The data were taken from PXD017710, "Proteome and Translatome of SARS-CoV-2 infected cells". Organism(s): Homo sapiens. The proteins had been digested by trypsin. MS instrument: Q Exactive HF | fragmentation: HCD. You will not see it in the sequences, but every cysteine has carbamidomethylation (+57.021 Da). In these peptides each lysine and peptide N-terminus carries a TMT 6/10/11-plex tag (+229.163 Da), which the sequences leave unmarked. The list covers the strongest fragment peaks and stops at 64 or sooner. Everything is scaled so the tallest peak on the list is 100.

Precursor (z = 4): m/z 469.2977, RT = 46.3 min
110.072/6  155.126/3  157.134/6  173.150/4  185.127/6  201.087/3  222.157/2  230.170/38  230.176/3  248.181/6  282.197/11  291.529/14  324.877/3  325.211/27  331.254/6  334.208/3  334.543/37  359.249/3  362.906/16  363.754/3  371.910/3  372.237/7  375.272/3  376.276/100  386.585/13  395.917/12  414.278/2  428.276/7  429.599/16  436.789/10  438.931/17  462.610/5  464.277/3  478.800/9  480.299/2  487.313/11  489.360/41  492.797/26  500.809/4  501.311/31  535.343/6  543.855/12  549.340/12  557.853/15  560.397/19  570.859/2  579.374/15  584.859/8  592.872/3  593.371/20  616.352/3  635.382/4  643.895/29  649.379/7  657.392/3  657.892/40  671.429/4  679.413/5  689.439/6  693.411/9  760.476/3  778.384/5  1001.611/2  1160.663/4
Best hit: RKEELAEALK (prob. 99%)
Mods: only the fixed ones | Theoretical neutral mass: 1873.1605 Da | Mass error: +0.6 ppm | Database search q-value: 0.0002 | Order not fixed by the main ion series: R1-E3
Interpreted peaks: y1+ 376.276 | y2+ 489.360 | b7++ 657.892 | whole tag 230.170 | b4+++ 334.543 | b4++ 501.311 | b4-NH3++ 492.797 | b6++ 593.371 | y3+ 560.397 | b7+++ 438.931 | b5++ 557.853 | b3+++ 291.529 | b5-NH3++ 549.340 | b6+++ 395.917 | b3++ 436.789 | b8++ 693.411 | b6-NH3++ 584.859 | b5+++ 372.237 | b3-NH3++ 428.276 | b7-NH3++ 649.379 | y4+ 689.439 | int LA 185.127 | int LA-CO 157.134 | b8+++ 462.610 | y4-H2O+ 671.429 | y1-NH3+ 359.249 | int KEE 616.352 | b2-NH3++ 363.754 | y5+ 760.476 | int AE 201.087 | b4+ 1001.611